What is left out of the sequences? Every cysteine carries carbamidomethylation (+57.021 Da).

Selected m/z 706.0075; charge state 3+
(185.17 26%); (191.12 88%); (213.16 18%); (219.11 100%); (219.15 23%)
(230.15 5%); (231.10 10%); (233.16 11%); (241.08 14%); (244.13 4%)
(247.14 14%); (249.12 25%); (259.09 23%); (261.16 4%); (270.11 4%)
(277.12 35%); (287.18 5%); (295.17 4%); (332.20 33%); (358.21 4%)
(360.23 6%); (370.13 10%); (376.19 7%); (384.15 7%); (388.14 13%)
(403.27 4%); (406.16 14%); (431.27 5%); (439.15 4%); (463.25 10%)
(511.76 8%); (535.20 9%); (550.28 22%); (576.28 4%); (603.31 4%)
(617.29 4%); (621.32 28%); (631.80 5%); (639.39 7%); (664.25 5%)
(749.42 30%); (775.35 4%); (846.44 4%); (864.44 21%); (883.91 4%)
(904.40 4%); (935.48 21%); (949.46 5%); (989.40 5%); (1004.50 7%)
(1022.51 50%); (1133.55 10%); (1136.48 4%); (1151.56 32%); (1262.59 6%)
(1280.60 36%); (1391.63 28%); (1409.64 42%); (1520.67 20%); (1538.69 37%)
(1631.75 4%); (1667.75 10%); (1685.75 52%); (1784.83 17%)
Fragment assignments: {"y4": 463.25, "y5 +S": 550.28, "y6 +A": 621.32, "y7 +K": 749.42, "y8 +D": 864.44, "y9 +A": 935.48, "y10 +S": 1022.51, "y10++": 511.76, "y11 +E": 1151.56, "y11++": 576.28, "y12 +E": 1280.60, "y13 +E": 1409.64, "y14 +E": 1538.69, "y15 +F": 1685.75, "y16 +V": 1784.83, "y17++ +I": 949.46, "b2 +AF": 219.11, "b3 +I": 332.20, "b4 +V": 431.27, "y2-H2O": 230.15, "y3-H2O": 358.21, "y6-H2O": 603.31, "y8-H2O": 846.44, "y10-H2O": 1004.50, "y11-H2O": 1133.55, "y12-H2O": 1262.59, "y12-H2O++": 631.80, "y13-H2O": 1391.63, "y14-H2O": 1520.67, "y15-H2O": 1667.75, "y16-H2O++": 883.91, "b14-NH3++": 775.35, "a2": 191.12, "a4": 403.27, "internal IV-CO": 185.17, "internal IV": 213.16, "internal VF-CO": 219.15, "internal EE-CO": 231.10, "internal FI-CO": 233.16, "internal EE-H2O": 241.08, "internal DK": 244.13, "internal VF": 247.14, "internal FE-CO": 249.12, "internal EE": 259.09, "internal FI": 261.16, "internal FE": 277.12, "internal FIV": 360.23, "internal EEE-H2O": 370.13, "internal VFE": 376.19, "internal EEE": 388.14, "internal FEE": 406.16, "internal FEEE": 535.20}
Shortlist:
#1 AFIVFEEEESADKASSQTK, 99%
Mass error: -0.1 ppm | Intensity explained: 95% | Protein match: RRM domain-containing protein (sqd-1, Q4W5P0) | Taxon: Caenorhabditis elegans | Order taken from the database: A1-F2, S16-K19

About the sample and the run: Sample origin: Caenorhabditis elegans. Sample details: strain: syp-4::ha(ie29); gfp::cosa-1(meIs8); genotype: HA-tagged SYP-4, GFP-tagged COSA-1; material: meiotic nuclei from germline; time: young adult (48 hours after L1); medium: peptone-enriched nematode growth medium with E. coli OP50; treatment: bait: anti-HA antibody (SYP-4::HA); extract: anti-HA immunoprecipitation, in-gel digestion. Digestion was done with chymotrypsin.